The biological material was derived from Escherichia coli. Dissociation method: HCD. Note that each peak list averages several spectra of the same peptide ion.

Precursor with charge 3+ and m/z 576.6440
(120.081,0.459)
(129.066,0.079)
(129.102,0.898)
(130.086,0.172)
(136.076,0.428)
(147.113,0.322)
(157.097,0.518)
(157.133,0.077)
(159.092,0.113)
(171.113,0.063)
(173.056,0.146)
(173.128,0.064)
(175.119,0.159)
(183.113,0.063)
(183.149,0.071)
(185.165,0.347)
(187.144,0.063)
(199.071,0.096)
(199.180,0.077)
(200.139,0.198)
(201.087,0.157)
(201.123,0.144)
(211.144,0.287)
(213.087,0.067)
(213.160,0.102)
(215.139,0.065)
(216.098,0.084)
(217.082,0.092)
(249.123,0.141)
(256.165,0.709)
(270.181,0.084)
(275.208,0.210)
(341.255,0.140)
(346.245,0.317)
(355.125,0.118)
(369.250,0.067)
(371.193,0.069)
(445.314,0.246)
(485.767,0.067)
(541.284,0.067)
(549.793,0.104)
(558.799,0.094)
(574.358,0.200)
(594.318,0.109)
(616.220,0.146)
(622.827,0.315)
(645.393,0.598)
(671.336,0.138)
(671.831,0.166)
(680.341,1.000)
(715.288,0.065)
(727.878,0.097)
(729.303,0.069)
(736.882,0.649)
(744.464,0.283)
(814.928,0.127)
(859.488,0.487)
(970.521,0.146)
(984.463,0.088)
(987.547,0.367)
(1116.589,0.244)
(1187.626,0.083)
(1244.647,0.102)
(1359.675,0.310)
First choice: VGVIN[Deamidated]GAEQDVAEVAKK 99%
Backbone bonds with an ion: 16 of 16 | From protein: Lipoprotein 28 (nlpA, P04846) | Residues: 36-52 | Organism: Escherichia coli | Residues the ladder does not order: none
Ion assignments: int(GA) 129.066, a2 129.102, y1-NH3 130.086, y1 147.113, b2 157.097, int(VA) 171.113, int(N[Deamidated]G) 173.056, int(VI-CO) 185.165, int(AK) 200.139, int(AE) 201.087, int(VI) 213.160, b3 256.165, int(GVI) 270.181, y2 275.208, a4 341.255, y3 346.245, b4 369.250, int(AEVA) 371.193, y4 445.314, y9-NH3^2 485.767, y10-H2O^2 549.793, y10^2 558.799, y5 574.358, y11^2 594.318, y12^2 622.827, y6 645.393, y13-H2O^2 671.336, y13-NH3^2 671.831, y13^2 680.341, y14-H2O^2 727.878, y14^2 736.882, y7 744.464, y16^2 814.928, y8 859.488, y9-NH3 970.521, b10 984.463, y9 987.547, y10 1116.589, y11 1187.626, y12 1244.647, y13 1359.675